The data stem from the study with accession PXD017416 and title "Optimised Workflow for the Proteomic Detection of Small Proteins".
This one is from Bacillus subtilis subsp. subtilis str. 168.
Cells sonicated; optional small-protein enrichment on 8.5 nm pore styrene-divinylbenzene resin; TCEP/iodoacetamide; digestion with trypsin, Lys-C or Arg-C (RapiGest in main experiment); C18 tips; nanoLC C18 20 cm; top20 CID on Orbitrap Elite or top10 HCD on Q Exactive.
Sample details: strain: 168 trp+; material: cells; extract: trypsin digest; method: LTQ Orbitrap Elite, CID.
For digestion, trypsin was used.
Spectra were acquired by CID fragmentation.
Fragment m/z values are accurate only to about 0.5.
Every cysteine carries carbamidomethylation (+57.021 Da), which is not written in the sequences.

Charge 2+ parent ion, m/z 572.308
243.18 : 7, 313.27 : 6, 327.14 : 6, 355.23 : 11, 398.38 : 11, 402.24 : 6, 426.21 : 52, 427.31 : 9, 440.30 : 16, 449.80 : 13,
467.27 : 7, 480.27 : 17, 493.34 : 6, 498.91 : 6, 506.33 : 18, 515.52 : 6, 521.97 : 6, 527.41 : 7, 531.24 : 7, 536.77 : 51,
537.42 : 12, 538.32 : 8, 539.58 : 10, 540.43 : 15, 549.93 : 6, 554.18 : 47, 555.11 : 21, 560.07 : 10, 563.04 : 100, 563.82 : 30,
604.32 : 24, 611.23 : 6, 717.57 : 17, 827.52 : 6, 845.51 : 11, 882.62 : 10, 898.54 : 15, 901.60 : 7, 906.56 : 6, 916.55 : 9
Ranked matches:
1) IANQIDSNIR	firm
Formula: C47H82N16O17 | Bonds covered: 5 of 9 | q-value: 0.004 | Peptide ends: one end was not made by the enzyme | Order not shown by the fragments: I1-A2, D6-S7, N8-R10
Matched peaks: 402.24 y3, 604.32 y5, 717.57 y6, 845.51 y7, 480.27 y8++, 427.31 b4, 540.43 b5, 827.52 y7-H2O, 563.04 precursor-H2O++